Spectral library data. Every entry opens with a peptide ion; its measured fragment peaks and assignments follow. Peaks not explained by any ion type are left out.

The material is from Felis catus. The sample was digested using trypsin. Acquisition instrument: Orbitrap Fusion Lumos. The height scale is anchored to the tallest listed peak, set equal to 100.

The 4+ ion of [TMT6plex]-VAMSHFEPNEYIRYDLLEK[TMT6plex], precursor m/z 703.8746
[110.071,100] <immonium H>;
[891.486,99] <y12++>;
[618.349,96] <b4>;
[378.207,74] <b5++>;
[376.276,58] <y1>;
[230.170,48] <cleaved tag>;
[516.263,38] <b7++>;
[531.316,36] <b3>;
[120.081,33] <immonium F>;
[600.336,28] <b4-H2O>;
[956.005,27] <y13++>;
[755.407,25] <b5>;
[699.623,24] <prec-NH3++++>;
[731.487,23] <y4>;
[400.276,22] <b2>;
[843.460,20] <y11++ M+1>;
[505.319,20] <y2>;
[369.202,18] <b5-H2O++>;
[1029.542,17] <y14++>;
[842.960,17] <y11++>;
[947.500,15] <y13-NH3++>;
[452.244,14] <b6++ M+1>;
[451.741,13] <b6++>
Confidence: 99%

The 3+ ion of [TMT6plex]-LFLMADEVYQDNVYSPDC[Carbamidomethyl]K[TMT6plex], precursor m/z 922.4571
[376.274,100] <y1>;
[1049.549,67] <b7>;
[230.169,57] <cleaved tag>;
[748.383,53] <y4>;
[1148.617,51] <b8>;
[835.414,39] <y5>;
[998.477,38] <y6>;
[536.304,38] <y2>;
[920.507,33] <b6>;
[603.404,28] <b3>;
[136.075,26] <immonium Y>
Confidence: 99%

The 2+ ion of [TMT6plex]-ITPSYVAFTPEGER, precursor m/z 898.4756
[1352.642,100] <y12>;
[230.169,88] <cleaved tag>;
[343.253,63] <b1>;
[444.301,53] <b2>;
[1453.688,48] <y13>;
[315.258,45] <a1>;
[361.182,27] <y3>;
[961.552,25] <b7>;
[791.447,23] <b5>;
[175.118,20] <y1>;
[906.428,20] <y8>;
[890.516,18] <b6>;
[1005.495,17] <y9>;
[587.277,15] <y5>;
[889.467,15] <prec-H2O++>;
[570.250,14] <y5-NH3>;
[1209.665,14] <b9>;
[1108.618,12] <b8>;
[416.305,10] <a2>;
[1168.558,10] <y10>;
[1255.589,9] <y11>;
[835.391,8] <y7>;
[628.386,7] <b4>;
[763.453,7] <a5>;
[862.520,6] <a6>;
[688.322,6] <y6>;
[1334.632,6] <y12-H2O>
Confidence: 99%

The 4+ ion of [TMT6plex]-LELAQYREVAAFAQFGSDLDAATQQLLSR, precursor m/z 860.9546
[911.000,100] <b14++ M+1>;
[737.418,77] <b11++>;
[810.951,74] <b12++>;
[910.499,73] <b14++>;
[846.473,68] <b13++>;
[1114.075,47] <b18++ M+1>;
[1102.584,37] <y10>;
[120.081,36] <immonium F>;
[845.483,36] <y7>;
[916.520,34] <y8>;
[987.557,27] <y9>;
[701.899,25] <b10++>;
[1113.572,22] <b18++>;
[262.151,20] <y2>;
[984.535,17] <b15++ M+1>;
[375.235,16] <y3>;
[744.436,12] <y6>;
[616.378,12] <y5>;
[230.170,11] <cleaved tag>;
[175.119,11] <y1>;
[488.320,11] <y4>;
[1215.669,10] <y11>;
[984.031,9] <b15++>;
[1012.545,9] <b16++>;
[666.383,9] <b9++>;
[472.297,8] <b2>;
[101.071,7] <immonium Q>;
[1330.688,6] <y12>;
[1474.758,6] <y14>
Confidence: 99%